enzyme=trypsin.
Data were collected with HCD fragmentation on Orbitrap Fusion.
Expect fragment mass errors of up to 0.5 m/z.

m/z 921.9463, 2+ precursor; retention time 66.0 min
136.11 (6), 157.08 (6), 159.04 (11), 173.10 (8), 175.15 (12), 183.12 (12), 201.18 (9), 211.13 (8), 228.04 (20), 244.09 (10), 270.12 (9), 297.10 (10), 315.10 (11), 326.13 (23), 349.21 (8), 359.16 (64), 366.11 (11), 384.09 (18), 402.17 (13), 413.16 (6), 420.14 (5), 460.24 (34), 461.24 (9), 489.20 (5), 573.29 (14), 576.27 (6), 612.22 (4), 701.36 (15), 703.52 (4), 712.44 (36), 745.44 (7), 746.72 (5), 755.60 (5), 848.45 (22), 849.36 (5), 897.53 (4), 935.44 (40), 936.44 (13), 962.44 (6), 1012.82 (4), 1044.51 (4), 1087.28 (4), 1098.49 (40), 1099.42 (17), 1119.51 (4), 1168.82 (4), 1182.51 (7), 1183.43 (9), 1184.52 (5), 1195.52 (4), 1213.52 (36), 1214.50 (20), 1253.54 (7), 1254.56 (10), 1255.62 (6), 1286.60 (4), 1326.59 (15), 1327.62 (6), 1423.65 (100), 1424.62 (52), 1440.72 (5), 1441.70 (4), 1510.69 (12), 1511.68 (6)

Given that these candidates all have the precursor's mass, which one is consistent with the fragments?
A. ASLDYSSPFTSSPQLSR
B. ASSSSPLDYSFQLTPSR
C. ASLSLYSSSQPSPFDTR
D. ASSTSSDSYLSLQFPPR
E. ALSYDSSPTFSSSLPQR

It's B: ASSSSPLDYSFQLTPSR. Match counts for b and y ions: 3 for A, 17 for B, 3 for C, 3 for D and 3 for E.

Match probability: 0.99
Peak labels:
136.11  immonium Y
157.08  y1-H2O
159.04  b2
175.15  y1
228.04  b3-H2O
244.09  y2-H2O
315.10  b4-H2O
359.16  y3
402.17  b5-H2O
420.14  b5
460.24  y4
461.24  y4 isotope
489.20  a6
573.29  y5
612.22  b7-H2O
701.36  y6
712.44  y12++
745.44  b8
848.45  y7
849.36  y7 isotope
935.44  y8
936.44  y8 isotope
1098.49  y9
1099.42  y9 isotope
1195.52  y10-H2O
1213.52  y10
1214.50  y10 isotope
1253.54  b12-NH3
1326.59  y11
1327.62  y11 isotope
1423.65  y12
1424.62  y12 isotope
1510.69  y13
1511.68  y13 isotope